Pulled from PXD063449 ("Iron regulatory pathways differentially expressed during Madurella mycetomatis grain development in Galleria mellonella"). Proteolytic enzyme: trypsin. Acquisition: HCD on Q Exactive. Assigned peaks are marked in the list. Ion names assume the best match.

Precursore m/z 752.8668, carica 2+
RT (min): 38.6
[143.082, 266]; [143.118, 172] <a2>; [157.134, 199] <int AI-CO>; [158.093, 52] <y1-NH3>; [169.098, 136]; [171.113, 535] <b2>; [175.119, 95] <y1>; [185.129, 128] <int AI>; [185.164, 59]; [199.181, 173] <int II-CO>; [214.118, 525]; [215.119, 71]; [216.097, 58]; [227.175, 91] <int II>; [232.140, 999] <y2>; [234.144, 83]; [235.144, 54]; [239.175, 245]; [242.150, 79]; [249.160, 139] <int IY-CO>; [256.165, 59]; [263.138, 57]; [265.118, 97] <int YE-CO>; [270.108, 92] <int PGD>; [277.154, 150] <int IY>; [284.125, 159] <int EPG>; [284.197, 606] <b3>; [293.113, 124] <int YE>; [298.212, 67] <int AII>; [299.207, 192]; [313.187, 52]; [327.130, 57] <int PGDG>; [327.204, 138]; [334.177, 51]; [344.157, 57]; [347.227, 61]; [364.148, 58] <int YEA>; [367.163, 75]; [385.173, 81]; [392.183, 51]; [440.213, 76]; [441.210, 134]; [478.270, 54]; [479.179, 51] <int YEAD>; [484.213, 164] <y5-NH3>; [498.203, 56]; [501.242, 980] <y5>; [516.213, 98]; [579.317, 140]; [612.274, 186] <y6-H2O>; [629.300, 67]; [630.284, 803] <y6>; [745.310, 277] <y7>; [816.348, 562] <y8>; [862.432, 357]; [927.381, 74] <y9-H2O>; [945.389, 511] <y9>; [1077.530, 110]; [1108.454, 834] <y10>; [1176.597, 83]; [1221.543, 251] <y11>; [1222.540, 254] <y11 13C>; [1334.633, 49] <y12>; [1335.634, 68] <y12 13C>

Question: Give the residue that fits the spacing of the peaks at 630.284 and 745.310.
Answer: The distance between the peaks is 115.026, which fits the residue mass of aspartate (D), 115.027.

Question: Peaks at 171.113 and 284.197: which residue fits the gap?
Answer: The residue mass of leucine or isoleucine (L/I) is 113.084, which matches the gap of 113.084.

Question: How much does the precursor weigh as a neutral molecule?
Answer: First m/z − 1.00728, then × 2: 1503.719 Da.

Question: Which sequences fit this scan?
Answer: VAIIYEADEPGDGR, 99%

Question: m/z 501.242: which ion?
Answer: Identity of m/z 501.242: y5 - the last 5 residues (PGDGR), charge 1+.

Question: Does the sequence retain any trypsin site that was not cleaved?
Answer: It has none.